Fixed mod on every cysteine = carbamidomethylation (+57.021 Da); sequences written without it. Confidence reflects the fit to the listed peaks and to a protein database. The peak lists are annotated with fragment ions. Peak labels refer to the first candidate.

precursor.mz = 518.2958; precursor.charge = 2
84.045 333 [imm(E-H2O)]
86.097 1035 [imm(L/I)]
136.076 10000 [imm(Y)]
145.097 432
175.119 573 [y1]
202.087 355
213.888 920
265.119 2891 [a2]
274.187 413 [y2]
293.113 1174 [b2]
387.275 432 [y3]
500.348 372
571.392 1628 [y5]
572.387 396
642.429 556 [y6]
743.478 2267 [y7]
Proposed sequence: YETAALIVR
Certainty: 0.99
Close rivals: none in contention
Mods: none; Explained intensity: 90%; Cleavages seen: 6 of 8; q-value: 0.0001; Order taken from the database: Y1-E2, A5-L6

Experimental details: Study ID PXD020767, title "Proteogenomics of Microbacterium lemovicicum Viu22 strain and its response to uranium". The sample material stems from Microbacterium sp. LEw-1055. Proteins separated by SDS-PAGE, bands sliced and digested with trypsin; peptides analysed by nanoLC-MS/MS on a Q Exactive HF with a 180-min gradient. Experimental condition: strain: Viu22. The peptides come from proteins digested with trypsin. Measured on Q Exactive HF.